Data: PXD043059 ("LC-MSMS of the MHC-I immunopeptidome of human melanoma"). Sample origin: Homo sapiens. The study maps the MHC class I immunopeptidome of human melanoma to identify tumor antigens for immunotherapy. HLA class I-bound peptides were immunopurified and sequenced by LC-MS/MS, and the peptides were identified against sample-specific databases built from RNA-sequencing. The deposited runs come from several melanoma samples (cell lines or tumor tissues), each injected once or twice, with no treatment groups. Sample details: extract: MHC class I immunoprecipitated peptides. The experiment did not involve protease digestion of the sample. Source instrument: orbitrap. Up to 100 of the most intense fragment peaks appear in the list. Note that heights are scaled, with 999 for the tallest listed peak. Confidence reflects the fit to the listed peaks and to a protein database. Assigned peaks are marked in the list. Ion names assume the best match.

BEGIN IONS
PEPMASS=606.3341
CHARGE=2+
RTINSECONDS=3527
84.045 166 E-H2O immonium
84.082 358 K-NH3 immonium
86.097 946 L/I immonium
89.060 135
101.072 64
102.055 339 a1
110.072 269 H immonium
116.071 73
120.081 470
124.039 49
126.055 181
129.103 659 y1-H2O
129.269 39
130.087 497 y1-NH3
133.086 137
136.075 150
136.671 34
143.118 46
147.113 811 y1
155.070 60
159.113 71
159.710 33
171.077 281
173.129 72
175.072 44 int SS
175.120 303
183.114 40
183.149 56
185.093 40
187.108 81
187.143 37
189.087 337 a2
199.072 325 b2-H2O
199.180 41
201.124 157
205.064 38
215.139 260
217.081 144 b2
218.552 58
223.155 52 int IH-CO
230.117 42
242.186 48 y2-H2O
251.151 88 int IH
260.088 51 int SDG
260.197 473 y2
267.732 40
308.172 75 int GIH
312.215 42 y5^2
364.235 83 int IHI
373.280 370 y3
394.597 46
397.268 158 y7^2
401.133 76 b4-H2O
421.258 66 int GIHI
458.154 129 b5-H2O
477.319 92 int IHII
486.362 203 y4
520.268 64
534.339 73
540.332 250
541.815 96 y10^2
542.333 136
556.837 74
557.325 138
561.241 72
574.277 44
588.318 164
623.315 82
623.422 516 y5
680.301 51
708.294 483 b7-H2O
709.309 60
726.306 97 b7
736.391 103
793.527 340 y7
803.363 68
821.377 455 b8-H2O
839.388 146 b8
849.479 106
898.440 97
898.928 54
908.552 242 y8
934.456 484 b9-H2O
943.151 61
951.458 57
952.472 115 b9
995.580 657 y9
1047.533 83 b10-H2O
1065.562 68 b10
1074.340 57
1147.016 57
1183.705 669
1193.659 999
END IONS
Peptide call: ESSDGIHIILK
Certainty: very strong
Other candidates: none found
Modified residues: none
Elemental formula: C53H90N14O18
Error: -1.7 ppm
Explained intensity: 62%
Species: Homo sapiens
Precursor neutral mass: 1210.654 Da
Order taken from the database: G5-I6